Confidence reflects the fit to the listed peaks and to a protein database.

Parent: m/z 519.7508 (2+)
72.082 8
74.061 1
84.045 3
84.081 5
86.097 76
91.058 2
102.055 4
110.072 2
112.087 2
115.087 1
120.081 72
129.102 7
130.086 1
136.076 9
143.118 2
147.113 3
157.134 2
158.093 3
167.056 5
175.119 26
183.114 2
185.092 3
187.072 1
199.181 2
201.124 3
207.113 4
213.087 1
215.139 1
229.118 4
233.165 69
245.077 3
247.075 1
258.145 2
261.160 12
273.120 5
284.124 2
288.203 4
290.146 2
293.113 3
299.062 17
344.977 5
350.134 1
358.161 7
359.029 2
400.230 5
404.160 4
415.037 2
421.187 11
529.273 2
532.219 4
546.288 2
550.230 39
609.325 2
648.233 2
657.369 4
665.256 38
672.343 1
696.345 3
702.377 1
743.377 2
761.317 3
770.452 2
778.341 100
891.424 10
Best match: FILDEMDR - very high
Formula: C45H71N11O15S
Precursor mass error: +1.8 ppm
Bond coverage: 7 of 7
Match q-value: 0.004
Protein match: 2,3-bisphosphoglycerate-dependent phosphoglycerate mutase (gpmA, A0A0B7GTS8)
Protein positions: 66-73
Measured neutral mass: 1037.487 Da
Order taken from the database: none
Peak labels: y1 = 175.119, y2 = 290.146, y3 = 421.187, y4 = 550.230, y5 = 665.256, y6 = 778.341, y7 = 891.424, b2 = 261.160, y1-17 = 158.093, y2-17 = 273.120, y3-17 = 404.160, y4-18 = 532.219, y5-17 = 648.233, y6-17 = 761.317, a2 = 233.165, int. LD-28 = 201.124, int. LD = 229.118, int. DE = 245.077, int. MD = 247.075, int. LDE = 358.161, immonium E-18 = 84.045, immonium L/I = 86.097, immonium E = 102.055, immonium R-17 = 112.087, immonium F = 120.081

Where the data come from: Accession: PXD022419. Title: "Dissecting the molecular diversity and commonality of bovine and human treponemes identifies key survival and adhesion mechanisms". Recorded for this sample: organism: Treponema phagedenis; material: cell pellet. The protease here was trypsin. These spectra were measured on Q Exactive.